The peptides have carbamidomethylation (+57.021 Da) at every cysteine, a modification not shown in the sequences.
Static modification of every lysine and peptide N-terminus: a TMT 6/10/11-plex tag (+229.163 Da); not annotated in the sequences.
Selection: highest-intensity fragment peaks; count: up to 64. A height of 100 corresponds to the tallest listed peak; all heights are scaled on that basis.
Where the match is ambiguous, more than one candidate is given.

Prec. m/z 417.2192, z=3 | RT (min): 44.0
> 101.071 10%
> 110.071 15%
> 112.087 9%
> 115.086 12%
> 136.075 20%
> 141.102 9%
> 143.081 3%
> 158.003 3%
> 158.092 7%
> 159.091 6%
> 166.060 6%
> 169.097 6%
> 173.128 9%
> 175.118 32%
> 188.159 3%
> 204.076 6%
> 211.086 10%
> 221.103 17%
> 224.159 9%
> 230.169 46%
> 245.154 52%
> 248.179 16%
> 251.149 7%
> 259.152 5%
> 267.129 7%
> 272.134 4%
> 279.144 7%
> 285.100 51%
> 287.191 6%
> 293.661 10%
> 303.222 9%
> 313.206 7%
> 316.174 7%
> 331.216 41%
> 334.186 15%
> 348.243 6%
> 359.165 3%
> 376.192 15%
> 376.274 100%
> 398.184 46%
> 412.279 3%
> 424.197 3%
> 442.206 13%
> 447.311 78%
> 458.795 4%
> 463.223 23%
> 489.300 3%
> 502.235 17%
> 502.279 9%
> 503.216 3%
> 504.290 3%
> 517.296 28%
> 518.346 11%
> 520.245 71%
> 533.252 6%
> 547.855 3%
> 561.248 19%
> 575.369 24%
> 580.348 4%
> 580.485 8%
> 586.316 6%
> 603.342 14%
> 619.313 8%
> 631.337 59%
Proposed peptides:
1. TWNVGSSNR 99%
Modifications: only the fixed ones
Error: -4.5 ppm
Backbone bonds with an ion: 7 of 8
Protein match: Phosphatidylinositol 3-kinase regulatory subunit alpha (Pik3r1, P26450)
Species: Mus musculus
Neutral mass: 1248.636 Da
Order not fixed by the main ion series: S7-N8
Marked peaks: 112.087 immonium R-NH3; 158.092 y1-NH3; 159.091 immonium W; 175.118 y1; 230.169 tag ion; 272.134 y2-NH3; 303.222 a1; 331.216 b1; 359.165 y3-NH3; 376.192 y3; 463.223 y4; 489.300 a2; 502.235 y5-H2O; 503.216 y5-NH3; 517.296 b2; 520.245 y5; 603.342 a3; 619.313 y6; 631.337 b3

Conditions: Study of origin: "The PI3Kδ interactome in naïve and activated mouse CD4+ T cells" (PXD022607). Sample source (organism): Mus musculus. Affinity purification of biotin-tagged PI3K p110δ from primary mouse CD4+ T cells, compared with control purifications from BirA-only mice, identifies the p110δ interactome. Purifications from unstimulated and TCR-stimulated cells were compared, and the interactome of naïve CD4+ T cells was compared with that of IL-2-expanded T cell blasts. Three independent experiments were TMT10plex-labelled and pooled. Experimental condition: material: CD4+ T cell blasts; extract: streptavidin affinity purification; mixed: p110δ-AviTag vs control pull-down, unstimulated vs TCR-stimulated. Protease: trypsin. For these measurements the instrument was Q Exactive Plus and fragmentation was done by HCD.